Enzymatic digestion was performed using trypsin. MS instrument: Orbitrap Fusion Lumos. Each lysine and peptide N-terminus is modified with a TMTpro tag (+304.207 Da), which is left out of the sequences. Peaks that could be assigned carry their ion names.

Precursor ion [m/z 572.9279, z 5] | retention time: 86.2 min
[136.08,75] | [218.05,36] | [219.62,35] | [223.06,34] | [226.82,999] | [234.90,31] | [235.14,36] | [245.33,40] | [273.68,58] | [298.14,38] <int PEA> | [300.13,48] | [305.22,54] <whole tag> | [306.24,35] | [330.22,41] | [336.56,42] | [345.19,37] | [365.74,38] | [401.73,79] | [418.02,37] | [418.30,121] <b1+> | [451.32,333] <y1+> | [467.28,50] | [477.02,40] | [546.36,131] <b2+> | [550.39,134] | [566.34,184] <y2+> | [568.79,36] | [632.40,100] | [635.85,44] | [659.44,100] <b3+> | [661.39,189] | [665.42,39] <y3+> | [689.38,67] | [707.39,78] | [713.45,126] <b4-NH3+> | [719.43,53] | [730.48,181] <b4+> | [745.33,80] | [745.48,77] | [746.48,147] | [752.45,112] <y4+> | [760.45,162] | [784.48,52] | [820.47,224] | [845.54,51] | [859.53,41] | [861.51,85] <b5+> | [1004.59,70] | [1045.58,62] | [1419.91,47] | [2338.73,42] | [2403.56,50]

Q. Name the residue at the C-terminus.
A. Lysine, i.e. K.

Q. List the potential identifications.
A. LQLAMPSLPEAVQQQGISVDK
Certainty: high
Alternative assignments: -

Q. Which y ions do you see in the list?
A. y1, y2, y3 and y4.

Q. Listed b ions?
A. b1, b2, b3, b4 and b5.

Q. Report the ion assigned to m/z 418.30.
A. m/z 418.30 is due to b1+, that is, the first residue (L), charge 1+.

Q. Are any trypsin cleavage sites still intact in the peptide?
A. Count: 0.